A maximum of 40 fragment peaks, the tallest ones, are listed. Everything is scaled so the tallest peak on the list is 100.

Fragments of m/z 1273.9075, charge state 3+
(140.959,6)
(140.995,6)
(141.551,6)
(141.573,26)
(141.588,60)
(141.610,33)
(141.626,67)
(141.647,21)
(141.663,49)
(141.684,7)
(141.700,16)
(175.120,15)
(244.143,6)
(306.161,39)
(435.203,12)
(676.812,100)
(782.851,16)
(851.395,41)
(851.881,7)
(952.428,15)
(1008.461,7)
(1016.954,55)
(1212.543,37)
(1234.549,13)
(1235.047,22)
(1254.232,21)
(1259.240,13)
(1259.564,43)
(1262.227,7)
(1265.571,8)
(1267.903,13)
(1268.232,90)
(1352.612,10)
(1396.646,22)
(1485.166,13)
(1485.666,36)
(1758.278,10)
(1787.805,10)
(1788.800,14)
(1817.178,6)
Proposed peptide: SRYTAHTLGMYDYLDETTHPDTREDVSTEEMR
Probability correct: 0.90
Modified residues: none
Molecular formula: C160H243N45O60S2
Calculated monoisotopic mass: 3818.6788 Da
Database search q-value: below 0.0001
Species: Nitratidesulfovibrio vulgaris
Labelled peaks: 175.120 y1; 306.161 y2; 435.203 y3; 851.395 y7; 1352.612 y11; 676.812 y11++; 782.851 y13++; 952.428 y16++; 1016.954 y17++; 1212.543 y20++; 1788.800 y30++; 244.143 b2; 1396.646 b12; 1787.805 b15; 1234.549 b21++; 1485.166 b25++; 1267.903 prec-H2O+++; 1268.232 prec-NH3+++; 1235.047 b21++ iso1; 1485.666 b25++ iso1

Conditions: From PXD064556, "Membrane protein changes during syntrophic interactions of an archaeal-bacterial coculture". Organisms in this study: Nitratidesulfovibrio vulgaris str. Hildenborough and Methanococcus maripaludis S2. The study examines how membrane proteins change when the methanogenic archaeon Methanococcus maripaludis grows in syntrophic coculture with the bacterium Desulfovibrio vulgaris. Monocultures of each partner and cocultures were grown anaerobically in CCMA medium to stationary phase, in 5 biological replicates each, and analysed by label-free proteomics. Stationary-phase cells pelleted, washed, sonicated in Tris; 100 µg protein reduced, alkylated and trypsin-digested by protein aggregation capture; peptides analysed by EASY nanoLC1000 with Orbitrap Exploris 480 MS/MS, label-free. Sample conditions: material: whole cells; medium: CCMA medium, anaerobic, 37 °C; time: stationary phase. Proteolytic enzyme: trypsin. Mass spectrometer: Orbitrap Exploris 480. Fragmentation method: HCD.